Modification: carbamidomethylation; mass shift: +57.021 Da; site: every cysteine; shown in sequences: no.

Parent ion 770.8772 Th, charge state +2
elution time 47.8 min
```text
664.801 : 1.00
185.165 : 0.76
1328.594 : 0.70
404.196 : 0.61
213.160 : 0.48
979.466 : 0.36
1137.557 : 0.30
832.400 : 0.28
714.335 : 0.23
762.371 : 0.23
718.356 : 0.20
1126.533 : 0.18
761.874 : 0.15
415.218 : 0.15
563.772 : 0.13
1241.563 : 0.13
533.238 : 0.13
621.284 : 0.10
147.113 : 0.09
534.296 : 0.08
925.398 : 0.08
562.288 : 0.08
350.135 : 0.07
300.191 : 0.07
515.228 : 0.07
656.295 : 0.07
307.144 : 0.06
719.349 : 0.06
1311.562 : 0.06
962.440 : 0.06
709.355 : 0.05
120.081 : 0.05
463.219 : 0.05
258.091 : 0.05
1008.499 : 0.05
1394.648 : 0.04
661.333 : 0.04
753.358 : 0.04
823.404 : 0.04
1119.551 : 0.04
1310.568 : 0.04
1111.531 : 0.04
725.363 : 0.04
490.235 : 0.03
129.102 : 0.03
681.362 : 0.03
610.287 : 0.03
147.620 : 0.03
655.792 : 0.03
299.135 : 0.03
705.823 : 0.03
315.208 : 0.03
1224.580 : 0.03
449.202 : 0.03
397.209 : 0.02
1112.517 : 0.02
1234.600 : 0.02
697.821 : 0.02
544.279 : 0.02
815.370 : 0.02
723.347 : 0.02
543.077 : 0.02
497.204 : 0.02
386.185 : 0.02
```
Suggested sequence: LVSDFFNGKEPCK
P(correct): 0.99
Modifications: only the fixed ones | Bond coverage: 12 of 12 | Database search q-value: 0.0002 | Observed mass: 1539.740 Da
Fragment matches: imm(F) at 120.081, y1-H2O at 129.102, y1 at 147.113, a2 at 185.165, b2 at 213.160, internal PC at 258.091, b3 at 300.191, y2 at 307.144, internal SDF at 350.135, y3-H2O at 386.185, b4-H2O at 397.209, y3 at 404.196, b4 at 415.218, internal VSDF at 449.202, y8++ at 490.235, internal SDFF at 497.204, y4-H2O at 515.228, y4 at 533.238, b5-H2O at 544.279, b5 at 562.288, y9++ at 563.772, y10++ at 621.284, y11-H2O++ at 655.792, y5 at 661.333, y11++ at 664.801, a6 at 681.362, b12++ at 697.821, y12-NH3++ at 705.823, b6 at 709.355, y12++ at 714.335, y6 at 718.356, precursor-H2O++ at 761.874, precursor-H2O++ isotope at 762.371, y7-NH3 at 815.370, b7 at 823.404, y7 at 832.400, y8-NH3 at 962.440, y8 at 979.466, b10-H2O at 1119.551, y9 at 1126.533, b10 at 1137.557, b11 at 1234.600, y10 at 1241.563, y11-NH3 at 1311.562, y11 at 1328.594, b12 at 1394.648

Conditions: Organism(s): Schizosaccharomyces pombe. Tandem affinity purification of Cwf28-TAP complexes; DTT reduction, iodoacetamide alkylation, overnight trypsin digestion, C18 microtip cleanup; nanoLC C18 60-min gradient on Orbitrap Elite, DDA Top15 HCD; technical duplicates; MaxQuant iBAQ. Sample details: strain: h- cwf28-TAP::KanMX4; genotype: Cwf28 C-terminally TAP-tagged; material: tandem affinity purification eluate from cells; treatment: bait: Cwf28-TAP; medium: YE + 5S, 32 °C; extract: tandem affinity purification, tryptic digest. Digested with trypsin. The peptide ions were fragmented by HCD; the mass spectrometer was LTQ Orbitrap Elite.